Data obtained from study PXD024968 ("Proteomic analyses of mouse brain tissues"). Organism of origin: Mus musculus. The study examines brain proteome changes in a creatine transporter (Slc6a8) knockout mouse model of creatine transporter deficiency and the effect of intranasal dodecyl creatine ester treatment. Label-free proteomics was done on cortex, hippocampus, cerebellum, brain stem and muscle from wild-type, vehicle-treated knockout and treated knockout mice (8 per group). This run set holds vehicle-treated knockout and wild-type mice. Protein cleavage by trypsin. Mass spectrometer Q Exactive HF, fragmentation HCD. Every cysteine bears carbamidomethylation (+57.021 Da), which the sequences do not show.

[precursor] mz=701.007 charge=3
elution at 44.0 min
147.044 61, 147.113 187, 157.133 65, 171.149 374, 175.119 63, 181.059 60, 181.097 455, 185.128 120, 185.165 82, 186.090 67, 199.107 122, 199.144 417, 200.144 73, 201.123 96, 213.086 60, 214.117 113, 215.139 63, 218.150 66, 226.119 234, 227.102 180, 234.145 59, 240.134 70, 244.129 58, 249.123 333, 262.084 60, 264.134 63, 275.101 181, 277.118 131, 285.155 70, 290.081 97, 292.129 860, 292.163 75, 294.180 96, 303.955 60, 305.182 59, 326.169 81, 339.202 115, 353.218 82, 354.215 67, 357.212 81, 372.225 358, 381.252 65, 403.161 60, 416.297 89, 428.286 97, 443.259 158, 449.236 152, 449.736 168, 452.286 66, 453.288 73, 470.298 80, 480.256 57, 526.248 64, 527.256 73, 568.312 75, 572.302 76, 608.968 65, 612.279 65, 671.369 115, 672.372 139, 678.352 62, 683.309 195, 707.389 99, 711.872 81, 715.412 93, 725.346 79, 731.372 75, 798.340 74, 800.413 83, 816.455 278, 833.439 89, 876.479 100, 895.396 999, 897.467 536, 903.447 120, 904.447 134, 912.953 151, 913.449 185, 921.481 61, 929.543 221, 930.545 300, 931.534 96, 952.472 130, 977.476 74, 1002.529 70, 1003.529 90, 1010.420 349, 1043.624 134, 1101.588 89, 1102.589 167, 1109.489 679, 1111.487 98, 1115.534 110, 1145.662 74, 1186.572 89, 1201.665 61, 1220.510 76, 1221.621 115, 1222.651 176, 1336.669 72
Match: FECEISKENEKVQWFK
Confidence in the match: 0.90
Alternative assignments: none found
Modifications: only the fixed ones; Molecular formula: C95H141N23O29S; Calculated monoisotopic mass: 2099.9986 Da; Explained intensity: 11%; Source protein: Titin (Ttn, A2ASS6); Location: 14182-14197; Species: Mus musculus; Observed mass: 2099.999 Da; Order taken from the database: C3-I5, S6-K11, V12-Q13
Assigned peaks: a2+ (249.123), y1+ (147.113), y14++ M+1 (913.449), y14++ (912.953), y14-NH3++ (904.447), b2+ (277.118), y5+ (707.389), y2+ (294.180), y11++ (711.872), y15++ (977.476), y14+++ (608.968), y3+ (480.256)
Likely interfering peptide: VVVTAYKDPQVPEVEAPQK, charge 3, m/z 699.71; its peaks: b2+ (199.144), y3+ (372.225), y4+ (443.259), b5+ (470.298), y5+ (572.302), y6+ (671.369), y7+ (800.413), b8+ (876.479), y8+ (897.467), b10+ (1101.588), y12+ (1336.669)